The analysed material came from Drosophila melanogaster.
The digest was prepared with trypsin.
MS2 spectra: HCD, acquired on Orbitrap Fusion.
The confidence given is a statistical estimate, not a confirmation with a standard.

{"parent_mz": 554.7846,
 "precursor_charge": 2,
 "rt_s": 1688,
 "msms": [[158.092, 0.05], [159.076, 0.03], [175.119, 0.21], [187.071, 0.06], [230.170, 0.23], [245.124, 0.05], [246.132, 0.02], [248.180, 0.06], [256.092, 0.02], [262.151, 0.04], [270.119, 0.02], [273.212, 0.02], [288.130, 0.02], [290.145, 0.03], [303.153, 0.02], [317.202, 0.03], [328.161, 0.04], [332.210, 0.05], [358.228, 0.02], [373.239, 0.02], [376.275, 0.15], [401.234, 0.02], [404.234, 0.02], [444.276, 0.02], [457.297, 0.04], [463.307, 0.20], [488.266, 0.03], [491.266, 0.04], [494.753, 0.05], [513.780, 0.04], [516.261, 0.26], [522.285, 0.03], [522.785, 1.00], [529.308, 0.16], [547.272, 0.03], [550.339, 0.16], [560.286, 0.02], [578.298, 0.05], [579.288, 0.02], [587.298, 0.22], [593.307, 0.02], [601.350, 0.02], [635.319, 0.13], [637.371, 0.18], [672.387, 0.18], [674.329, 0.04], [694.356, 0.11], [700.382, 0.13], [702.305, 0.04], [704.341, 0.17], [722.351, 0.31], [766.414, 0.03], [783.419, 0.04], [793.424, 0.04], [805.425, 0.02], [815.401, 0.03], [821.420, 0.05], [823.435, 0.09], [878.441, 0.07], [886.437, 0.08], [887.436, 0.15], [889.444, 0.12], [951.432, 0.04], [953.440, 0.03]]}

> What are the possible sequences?
[TMT6plex]-GNDAIM[Oxidation]SR, probability 0.99

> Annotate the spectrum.
522.785 [precursor-64^2+], 516.261 [b3], 230.170 [intact tag], 587.298 [b4], 175.119 [y1], 672.387 [a5], 529.308 [y5-64], 700.382 [b5], 245.124 [y2-17], 158.092 [y1-17], 783.419 [b6-64], 262.151 [y2], 488.266 [a3], 593.307 [y5], 373.239 [a2], 401.234 [b2]